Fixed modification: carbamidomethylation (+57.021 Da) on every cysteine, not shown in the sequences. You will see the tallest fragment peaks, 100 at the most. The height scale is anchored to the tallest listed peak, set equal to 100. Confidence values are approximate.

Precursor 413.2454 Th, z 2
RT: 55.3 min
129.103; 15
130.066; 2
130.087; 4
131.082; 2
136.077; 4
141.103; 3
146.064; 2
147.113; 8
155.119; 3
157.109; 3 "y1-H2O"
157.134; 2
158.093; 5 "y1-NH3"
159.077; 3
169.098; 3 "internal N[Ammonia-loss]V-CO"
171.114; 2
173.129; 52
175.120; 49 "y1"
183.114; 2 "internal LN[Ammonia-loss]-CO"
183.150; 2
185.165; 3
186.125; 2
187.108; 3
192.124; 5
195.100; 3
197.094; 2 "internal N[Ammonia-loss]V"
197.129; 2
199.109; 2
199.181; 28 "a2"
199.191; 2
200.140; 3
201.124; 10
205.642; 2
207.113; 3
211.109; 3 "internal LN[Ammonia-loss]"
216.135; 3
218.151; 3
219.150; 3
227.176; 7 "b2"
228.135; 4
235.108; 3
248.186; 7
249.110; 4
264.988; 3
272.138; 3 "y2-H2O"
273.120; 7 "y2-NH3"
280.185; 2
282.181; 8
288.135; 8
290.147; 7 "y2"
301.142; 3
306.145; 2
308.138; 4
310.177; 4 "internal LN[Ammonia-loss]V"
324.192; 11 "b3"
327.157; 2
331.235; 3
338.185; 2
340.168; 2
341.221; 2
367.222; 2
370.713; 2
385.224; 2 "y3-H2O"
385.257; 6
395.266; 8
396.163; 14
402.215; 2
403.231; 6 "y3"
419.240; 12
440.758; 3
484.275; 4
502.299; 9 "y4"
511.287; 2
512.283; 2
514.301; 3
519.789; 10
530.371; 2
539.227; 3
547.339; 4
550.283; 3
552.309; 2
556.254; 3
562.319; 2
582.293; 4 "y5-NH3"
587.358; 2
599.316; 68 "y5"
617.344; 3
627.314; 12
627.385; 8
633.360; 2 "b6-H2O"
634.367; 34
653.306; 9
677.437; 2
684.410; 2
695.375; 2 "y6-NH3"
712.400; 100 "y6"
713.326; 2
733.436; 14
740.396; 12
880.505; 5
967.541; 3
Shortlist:
* ILN[Ammonia-loss]VLDR (likely, 75%)
Precursor neutral mass: 824.476 Da

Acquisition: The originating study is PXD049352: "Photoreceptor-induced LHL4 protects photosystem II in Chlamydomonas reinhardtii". Organism: Chlamydomonas reinhardtii. The study examines how the LHC-like protein LHL4, induced by UV-B and blue light photoreceptor signalling in Chlamydomonas reinhardtii, protects photosystem II under light stress. Crosslinking mass spectrometry was applied to LHL4-containing blue native gel bands from thylakoids to map its interaction with monomeric photosystem II core complexes. Protein digestion was performed with trypsin. The spectra were recorded on Orbitrap Exploris 480.